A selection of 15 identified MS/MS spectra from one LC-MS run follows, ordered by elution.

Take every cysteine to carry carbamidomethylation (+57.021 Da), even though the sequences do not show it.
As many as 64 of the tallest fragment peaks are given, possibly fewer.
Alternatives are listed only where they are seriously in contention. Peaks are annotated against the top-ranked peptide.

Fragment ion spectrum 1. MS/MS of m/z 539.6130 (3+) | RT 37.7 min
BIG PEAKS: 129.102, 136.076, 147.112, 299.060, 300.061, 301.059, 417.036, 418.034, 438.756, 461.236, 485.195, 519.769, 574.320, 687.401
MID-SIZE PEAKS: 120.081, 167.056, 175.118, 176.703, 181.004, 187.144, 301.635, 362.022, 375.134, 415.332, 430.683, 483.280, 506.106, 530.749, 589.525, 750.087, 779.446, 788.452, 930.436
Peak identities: y1+ +K 147.112; y4+ +ENA 461.236; y5+ +I 574.320; y6+ +L 687.401; y7+ +T 788.452; b8+ 930.436; y1-H2O+ 129.102
Interpretation: EARQESQTLIENAK
Probability correct: 90%
Also possible: none close
Mods: none; Monoisotopic mass: 1615.8166 Da; Measured neutral mass: 1615.817 Da

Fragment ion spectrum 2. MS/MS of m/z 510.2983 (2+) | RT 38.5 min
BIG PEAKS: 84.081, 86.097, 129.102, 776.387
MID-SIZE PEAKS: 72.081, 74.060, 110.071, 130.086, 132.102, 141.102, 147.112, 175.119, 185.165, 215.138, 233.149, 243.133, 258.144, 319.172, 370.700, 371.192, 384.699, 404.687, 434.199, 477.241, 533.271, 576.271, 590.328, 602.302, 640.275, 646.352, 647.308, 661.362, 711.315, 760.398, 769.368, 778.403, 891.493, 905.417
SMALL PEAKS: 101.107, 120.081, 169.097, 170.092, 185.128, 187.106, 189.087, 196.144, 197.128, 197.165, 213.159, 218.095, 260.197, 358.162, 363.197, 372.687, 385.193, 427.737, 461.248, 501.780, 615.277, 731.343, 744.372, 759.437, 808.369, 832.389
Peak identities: y1+ +K 147.112; y2+ +I 260.197; y7+ 778.403; y8+ +L 891.493; b7+ 760.398; y1-H2O+ 129.102; y1-NH3+ 130.086; a1+ 101.107; p-NH3++ 501.780; imm(K-NH3) 84.081; imm(L/I) 86.097; imm(F) 120.081
Interpretation: KLANEGFIK
Probability correct: 98%
Also possible: none close
Mods: none; Monoisotopic mass: 1018.5811 Da; Measured neutral mass: 1018.582 Da
Likely co-fragmented peptide: IEDALNSTR [z=2] - y1+ 175.119; b2+ 243.133; b3+ 358.162; y3+ 363.197; y4+ 477.241; y5+ 590.328; y6+ 661.362; y7+ 776.387

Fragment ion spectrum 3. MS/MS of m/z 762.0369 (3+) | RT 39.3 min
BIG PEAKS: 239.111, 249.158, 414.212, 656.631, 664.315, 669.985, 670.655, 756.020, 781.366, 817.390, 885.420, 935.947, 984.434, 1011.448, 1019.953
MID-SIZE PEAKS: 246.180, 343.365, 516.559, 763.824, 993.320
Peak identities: y2+ +VK 246.180; y15++ 885.420; y16++ +T 935.947; y17+++ +H 669.985; b3+ +YIH 414.212; b13++ 781.366; b16++ +YEN 984.434; b17++ +A 1019.953; b17-NH3++ 1011.448; a2+ 249.158; int HT 239.111
Interpretation: YIHTHAAMLHRDDYENAVK
Probability correct: 90%
Also possible: none close
Mods: none; Monoisotopic mass: 2283.0855 Da; Measured neutral mass: 2283.089 Da

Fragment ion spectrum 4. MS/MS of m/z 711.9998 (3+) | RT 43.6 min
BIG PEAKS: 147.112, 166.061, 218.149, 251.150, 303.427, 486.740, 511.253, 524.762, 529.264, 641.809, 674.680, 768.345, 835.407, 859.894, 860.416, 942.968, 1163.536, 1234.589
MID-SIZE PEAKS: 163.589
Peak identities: y1+ +K 147.112; y2+ +A 218.149; y8+ 835.407; y9++ +H 486.740; y11++ +YF 641.809; y15++ 859.894; b5+ 529.264; b5-H2O+ 511.253
Interpretation: GDDKLAHDYFHSTTEQAAK
Probability correct: 90%
Also possible: none close
Mods: none; Monoisotopic mass: 2132.9763 Da; Measured neutral mass: 2132.978 Da

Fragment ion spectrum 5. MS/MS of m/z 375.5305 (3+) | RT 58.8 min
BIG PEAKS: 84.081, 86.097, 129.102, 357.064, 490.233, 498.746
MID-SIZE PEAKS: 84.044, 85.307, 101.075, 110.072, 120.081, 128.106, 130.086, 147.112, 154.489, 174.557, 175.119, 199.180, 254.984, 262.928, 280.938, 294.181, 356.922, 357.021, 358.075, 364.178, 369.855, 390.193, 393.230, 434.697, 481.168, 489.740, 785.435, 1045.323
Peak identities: y1+ +K 147.112; y3+ +DQ 390.193; y9++ 498.746; b9++ 489.740; y1-H2O+ 129.102; y1-NH3+ 130.086; y9-NH3++ 490.233; p-NH3+++ 369.855; imm(Q-NH3) 84.044; imm(K-NH3) 84.081; imm(F) 120.081
Interpretation: KAFAM[+15.9949]AVDQK
Probability correct: 90%
Also possible: none close
Mods: oxidation on M5; Monoisotopic mass: 1123.5696 Da; Measured neutral mass: 1123.570 Da

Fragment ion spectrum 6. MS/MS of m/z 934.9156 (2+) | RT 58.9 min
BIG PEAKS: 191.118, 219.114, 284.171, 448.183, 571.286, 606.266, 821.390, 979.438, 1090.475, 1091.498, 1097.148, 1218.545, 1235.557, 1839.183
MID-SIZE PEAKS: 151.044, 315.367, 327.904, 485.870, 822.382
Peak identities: y2+ +HK 284.171; y5+ +SEA 571.286; y7+ +SY 821.390; y9+ +SA 979.438; y11+ +QQ 1235.557; b2+ +AF 219.114; b4+ +ND 448.183; y10-NH3+ 1090.475; y11-NH3+ 1218.545; a2+ 191.118
Interpretation: AFNDWQQSASYSEAHK
Probability correct: 90%
Also possible: none close
Mods: none; Monoisotopic mass: 1867.8125 Da; Measured neutral mass: 1867.817 Da

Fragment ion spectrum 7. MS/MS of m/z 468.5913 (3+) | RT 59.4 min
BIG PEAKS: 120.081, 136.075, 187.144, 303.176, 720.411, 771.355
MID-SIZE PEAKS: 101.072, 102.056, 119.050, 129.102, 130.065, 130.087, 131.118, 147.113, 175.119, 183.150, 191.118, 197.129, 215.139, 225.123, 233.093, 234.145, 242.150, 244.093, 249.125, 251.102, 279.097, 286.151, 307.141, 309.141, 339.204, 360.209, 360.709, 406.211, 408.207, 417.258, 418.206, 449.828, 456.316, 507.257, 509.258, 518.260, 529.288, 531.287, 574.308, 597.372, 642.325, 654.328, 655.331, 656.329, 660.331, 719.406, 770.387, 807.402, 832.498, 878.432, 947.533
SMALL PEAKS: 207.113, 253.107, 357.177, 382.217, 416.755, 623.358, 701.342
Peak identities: y1+ +R 175.119; y2+ +Q 303.176; y3+ +D 418.206; y4+ +I 531.287; y5+ +E 660.331; y6+ +F 807.402; y7+ +A 878.432; b6+ 597.372; y2-NH3+ 286.151; y5-H2O+ 642.325; int IDQ 357.177; imm(Q) 101.072; imm(E) 102.056; imm(F) 120.081
Interpretation: AKQVVAFEIDQR
Probability correct: 99%
Also possible: none close
Mods: none; Monoisotopic mass: 1402.7569 Da; Measured neutral mass: 1402.752 Da

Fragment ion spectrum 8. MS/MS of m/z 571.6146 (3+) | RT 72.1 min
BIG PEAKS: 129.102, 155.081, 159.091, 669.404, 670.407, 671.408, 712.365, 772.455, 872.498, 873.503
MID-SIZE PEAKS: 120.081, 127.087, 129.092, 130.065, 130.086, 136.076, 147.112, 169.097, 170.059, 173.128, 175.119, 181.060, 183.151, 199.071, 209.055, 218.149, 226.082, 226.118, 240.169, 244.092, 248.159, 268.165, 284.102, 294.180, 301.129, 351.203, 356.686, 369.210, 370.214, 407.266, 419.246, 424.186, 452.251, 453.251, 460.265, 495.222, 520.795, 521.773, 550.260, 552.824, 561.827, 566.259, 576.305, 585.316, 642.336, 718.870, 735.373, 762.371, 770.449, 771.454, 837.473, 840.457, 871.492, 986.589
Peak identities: y1+ +K 147.112; y2+ +A 218.149; y4+ +YA 452.251; y6+ +PY 712.365; y6++ 356.686; y7+ +K 840.457; y9++ +SL 520.795; y10++ +E 585.316; y11++ +N 642.336; y12++ +W 735.373; b2+ +EN 244.092; y1-H2O+ 129.102; y1-NH3+ 130.086; y10-H2O++ 576.305; b2-H2O+ 226.082; int PYY 424.186; int PYYA 495.222; int PYYAA 566.259; imm(Y) 136.076; imm(W) 159.091
Interpretation: ENWNESLKPYYAAK
Probability correct: 99%
Also possible: none close
Mods: none; Monoisotopic mass: 1711.8206 Da; Measured neutral mass: 1711.822 Da

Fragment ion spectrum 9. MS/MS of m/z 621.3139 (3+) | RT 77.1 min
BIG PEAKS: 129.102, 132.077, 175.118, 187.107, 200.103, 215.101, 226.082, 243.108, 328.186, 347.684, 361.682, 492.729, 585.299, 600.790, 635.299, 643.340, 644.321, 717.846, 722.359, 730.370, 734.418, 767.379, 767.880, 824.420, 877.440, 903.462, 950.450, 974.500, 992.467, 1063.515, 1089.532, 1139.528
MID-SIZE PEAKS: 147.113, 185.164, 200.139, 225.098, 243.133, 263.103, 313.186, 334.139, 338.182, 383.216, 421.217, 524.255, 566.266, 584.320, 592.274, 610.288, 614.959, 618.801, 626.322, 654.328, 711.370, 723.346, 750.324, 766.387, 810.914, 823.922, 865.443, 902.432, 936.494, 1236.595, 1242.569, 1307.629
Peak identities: y1+ +K 147.113; y8+ 903.462; y9+ +A 974.500; y10+ +D 1089.532; y11+ +F 1236.595; y11++ 618.801; y12+ +A 1307.629; y12++ 654.328; b2+ +NQ 243.108; b6+ 626.322; y1-H2O+ 129.102; y11-NH3++ 610.288; y14-NH3++ 766.387; y16-H2O++ 865.443; b2-H2O+ 225.098; b2-NH3+ 226.082
Interpretation: NQAQLAFDAGEEELAKK
Probability correct: 90%
Also possible: none close
Mods: none; Monoisotopic mass: 1860.9218 Da; Measured neutral mass: 1860.920 Da

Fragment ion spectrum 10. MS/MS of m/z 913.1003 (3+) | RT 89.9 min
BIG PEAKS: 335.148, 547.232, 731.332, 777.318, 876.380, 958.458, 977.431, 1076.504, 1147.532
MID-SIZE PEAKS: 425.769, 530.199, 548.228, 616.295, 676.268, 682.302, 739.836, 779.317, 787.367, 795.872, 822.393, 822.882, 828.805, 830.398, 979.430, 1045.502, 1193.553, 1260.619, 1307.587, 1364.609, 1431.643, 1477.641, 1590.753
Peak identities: y2+ +CR 335.148; y4+ +PD 547.232; y5+ +E 676.268; y6+ +T 777.318; y7+ +V 876.380; y8+ +T 977.431; y9+ +V 1076.504; y10+ +A 1147.532; y11+ +I 1260.619; b6+ 616.295; b7+ +D 731.332; b8+ +V 830.398; b9+ +Q 958.458; b10+ +S 1045.502; b13++ +FNG 682.302; b14+ +N 1477.641; b15+ +I 1590.753; b15++ 795.872; y4-NH3+ 530.199; b15-NH3++ 787.367; b16-H2O++ 822.393; b16-NH3++ 822.882; b23-NH3++ 1193.553
Interpretation: GRSESVDVQSFNGNIAVTVTEPDCR
Probability correct: 99%
Also possible: none close
Mods: only the fixed ones; Monoisotopic mass: 2736.2773 Da; Measured neutral mass: 2736.279 Da

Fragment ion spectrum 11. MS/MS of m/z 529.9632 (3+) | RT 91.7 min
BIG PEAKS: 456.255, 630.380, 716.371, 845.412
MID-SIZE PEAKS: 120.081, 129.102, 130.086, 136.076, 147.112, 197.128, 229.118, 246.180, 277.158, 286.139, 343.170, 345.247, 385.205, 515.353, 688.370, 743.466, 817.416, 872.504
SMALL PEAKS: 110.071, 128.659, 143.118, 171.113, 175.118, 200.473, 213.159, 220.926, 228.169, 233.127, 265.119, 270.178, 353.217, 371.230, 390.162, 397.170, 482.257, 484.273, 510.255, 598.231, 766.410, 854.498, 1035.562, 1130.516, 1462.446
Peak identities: y1+ +K 147.112; y2+ +V 246.180; y3+ +V 345.247; y5+ +GI 515.353; y6+ +D 630.380; y7+ +I 743.466; y8+ +E 872.504; y9+ +Y 1035.562; b3+ +RAD 343.170; b4+ +L 456.255; b5++ +P 277.158; b6+ +Y 716.371; b7+ +E 845.412; y1-H2O+ 129.102; y1-NH3+ 130.086; y2-H2O+ 228.169; y8-H2O+ 854.498; a6+ 688.370; a7+ 817.416; int GI-CO 143.118; int GI 171.113; int IV 213.159; int DL 229.118; int GIV 270.178; int IDG 286.139; int DGIV 385.205; int PYE 390.162; imm(Y) 136.076
Interpretation: RADLPYEIDGIVVK
Probability correct: 99%
Also possible: none close
Mods: none; Monoisotopic mass: 1586.8668 Da; Measured neutral mass: 1586.868 Da

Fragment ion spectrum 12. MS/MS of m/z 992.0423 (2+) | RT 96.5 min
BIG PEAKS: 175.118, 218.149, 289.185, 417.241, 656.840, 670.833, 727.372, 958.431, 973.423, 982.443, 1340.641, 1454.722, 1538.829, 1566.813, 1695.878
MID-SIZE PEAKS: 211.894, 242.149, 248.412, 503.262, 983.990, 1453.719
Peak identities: y2+ +AK 218.149; y3+ +A 289.185; y4+ +Q 417.241; b13+ 1340.641; b13++ 670.833; b14+ +L 1453.719; b14++ 727.372; b15+ +I 1566.813; a15+ 1538.829; int IQ 242.149
Interpretation: GSGLICRPEVAAELIQAAK
Probability correct: 90%
Also possible: none close
Mods: only the fixed ones; Monoisotopic mass: 1982.0619 Da; Measured neutral mass: 1982.070 Da

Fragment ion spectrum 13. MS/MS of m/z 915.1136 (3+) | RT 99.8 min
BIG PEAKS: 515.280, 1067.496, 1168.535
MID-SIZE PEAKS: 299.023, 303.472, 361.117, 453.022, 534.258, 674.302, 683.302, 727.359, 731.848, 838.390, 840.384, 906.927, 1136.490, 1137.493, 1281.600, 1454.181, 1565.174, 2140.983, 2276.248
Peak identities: y5+ 515.280; y7+ +PD 727.359; y10+ +PDQ 1067.496; y10++ 534.258; y11+ +T 1168.535; b8+ 1136.490; b11++ +INV 731.848; y8-NH3+ 838.390; b8+ isotope 1137.493
Interpretation: M[+15.9949]YYYKEELINVITPDQPDPEAAK
Probability correct: 90%
Also possible: none close
Mods: oxidation on M1; Monoisotopic mass: 2742.3098 Da; Measured neutral mass: 2742.319 Da

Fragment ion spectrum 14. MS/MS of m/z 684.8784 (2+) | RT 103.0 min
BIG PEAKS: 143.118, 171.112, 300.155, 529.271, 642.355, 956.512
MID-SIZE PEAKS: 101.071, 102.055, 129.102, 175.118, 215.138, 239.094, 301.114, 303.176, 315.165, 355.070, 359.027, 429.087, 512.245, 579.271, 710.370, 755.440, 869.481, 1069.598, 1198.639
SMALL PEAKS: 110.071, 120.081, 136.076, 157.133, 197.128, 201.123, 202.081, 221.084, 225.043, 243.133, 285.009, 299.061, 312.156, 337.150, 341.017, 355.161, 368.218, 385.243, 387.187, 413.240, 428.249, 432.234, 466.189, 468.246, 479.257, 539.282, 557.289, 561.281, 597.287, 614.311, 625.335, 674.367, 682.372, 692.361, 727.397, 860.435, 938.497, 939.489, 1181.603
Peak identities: y1+ +R 175.118; y2+ +Q 303.176; y4+ +PE 529.271; y5+ +L 642.355; y6+ +L 755.440; y7+ +N 869.481; y8+ +S 956.512; y9+ +I 1069.598; y10+ +E 1198.639; b2+ +GI 171.112; b3+ +E 300.155; b4+ +I 413.240; b6+ +SN 614.311; b7+ +L 727.397; y4-NH3+ 512.245; y8-H2O+ 938.497; y8-NH3+ 939.489; y10-NH3+ 1181.603; b6-NH3+ 597.287; b7-NH3+ 710.370; a2+ 143.118; a4+ 385.243; int IS 201.123; int SN 202.081; int IE-CO 215.138; int IE 243.133; int ISN 315.165; int PEQ-H2O 337.150; int PEQ 355.161; int ISNL 428.249; int LPEQ 468.246; imm(Q) 101.071; imm(E) 102.055
Interpretation: GIEISNLLPEQR
Probability correct: 99%
Also possible: none close
Mods: none; Monoisotopic mass: 1367.7409 Da; Measured neutral mass: 1367.742 Da

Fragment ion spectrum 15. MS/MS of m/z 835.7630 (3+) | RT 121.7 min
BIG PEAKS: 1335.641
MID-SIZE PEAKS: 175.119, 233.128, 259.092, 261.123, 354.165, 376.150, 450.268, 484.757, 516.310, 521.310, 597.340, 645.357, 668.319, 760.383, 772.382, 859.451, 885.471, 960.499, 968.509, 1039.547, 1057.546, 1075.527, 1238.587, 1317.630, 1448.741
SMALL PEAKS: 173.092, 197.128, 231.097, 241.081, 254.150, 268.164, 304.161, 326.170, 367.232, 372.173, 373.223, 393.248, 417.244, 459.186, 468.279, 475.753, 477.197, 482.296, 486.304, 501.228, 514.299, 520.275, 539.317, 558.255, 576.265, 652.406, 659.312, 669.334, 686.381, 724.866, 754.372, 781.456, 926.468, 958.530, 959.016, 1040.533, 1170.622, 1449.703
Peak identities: y1+ +R 175.119; y2+ +E 304.161; y3+ +I 417.244; y4+ +V 516.310; y5+ +E 645.357; y6+ +D 760.383; y7+ +V 859.451; y8+ +T 960.499; y9+ +D 1075.527; y10+ +Y 1238.587; y11+ +P 1335.641; y11++ 668.319; y12++ +I 724.866; b2+ +EE 259.092; b3+ +I 372.173; b5+ +FG 576.265; b7+ +PV 772.382; b8+ +L 885.471; b10+ +TA 1057.546; y11-H2O+ 1317.630; y11-H2O++ 659.312; b2-H2O+ 241.081; b3-H2O+ 354.165; b4-H2O+ 501.228; b5-H2O+ 558.255; b7-H2O+ 754.372; b9-H2O+ 968.509; b10-H2O+ 1039.547; a2+ 231.097; int TA 173.092; int PV 197.128; int PY-CO 233.128; int GPV 254.150; int PY 261.123; int GPVL 367.232; int PYD 376.150; int PYDT 477.197; int PVLTA 482.296
Interpretation: EEIFGPVLTAIPYDTVDEVIER
Probability correct: 99%
Also possible: none close
Mods: none; Monoisotopic mass: 2504.2686 Da; Measured neutral mass: 2504.267 Da

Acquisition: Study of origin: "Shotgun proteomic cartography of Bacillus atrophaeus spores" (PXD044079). The sample was prepared from Bacillus atrophaeus ATCC 9372. Sample details: strain: ATCC 9372; material: spores; extract: SDS-PAGE single band, trypsin digest. Digestion: trypsin. The mass spectrometer was Q Exactive HF.